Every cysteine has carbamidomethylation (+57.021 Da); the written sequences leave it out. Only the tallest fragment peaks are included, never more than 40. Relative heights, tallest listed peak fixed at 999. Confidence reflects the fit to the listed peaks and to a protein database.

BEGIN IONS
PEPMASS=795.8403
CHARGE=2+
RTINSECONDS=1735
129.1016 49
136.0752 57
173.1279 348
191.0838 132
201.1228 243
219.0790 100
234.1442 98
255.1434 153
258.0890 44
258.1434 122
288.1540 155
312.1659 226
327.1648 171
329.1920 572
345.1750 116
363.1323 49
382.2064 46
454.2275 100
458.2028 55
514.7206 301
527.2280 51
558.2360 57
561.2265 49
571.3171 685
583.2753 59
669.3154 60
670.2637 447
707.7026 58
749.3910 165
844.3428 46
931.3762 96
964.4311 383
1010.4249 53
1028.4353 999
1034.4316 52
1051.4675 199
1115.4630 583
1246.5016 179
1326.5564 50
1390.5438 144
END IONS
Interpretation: SLGSMSPSNM[Oxidation]EGYSK (99%)
PTMs: oxidation on M10; Elemental formula: C64H103N17O26S2; Calculated monoisotopic mass: 1589.6702 Da; Matched intensity: 63%; From protein: Coxsackievirus and adenovirus receptor (CXADR, P78310); Protein's organism: Homo sapiens; Order taken from the database: S1-L2, N9-M10, G12-Y13, S14-K15
Peak identities:
mz,ion
234.1442,y_2
454.2275,y_4
583.2753,y_5
844.3428,y_7
931.3762,y_8
1028.4353,y_9
514.7206,y_9^2
1115.4630,y_10
558.2360,y_10^2
1246.5016,y_11
1390.5438,y_13
201.1228,b_2
258.1434,b_3
345.1750,b_4
129.1016,y_1-H2O
964.4311,y_9-CH4SO
1010.4249,y_9-H2O
1051.4675,y_10-CH4SO
1326.5564,y_13-CH4SO
327.1648,b_4-H2O
458.2028,b_5-H2O
173.1279,a_2
191.0838,internal SM-CO
219.0790,internal SM
363.1323,internal GSMS
136.0752,imm. Y

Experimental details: The biological source of the sample is Homo sapiens. Which fragmentation method? HCD.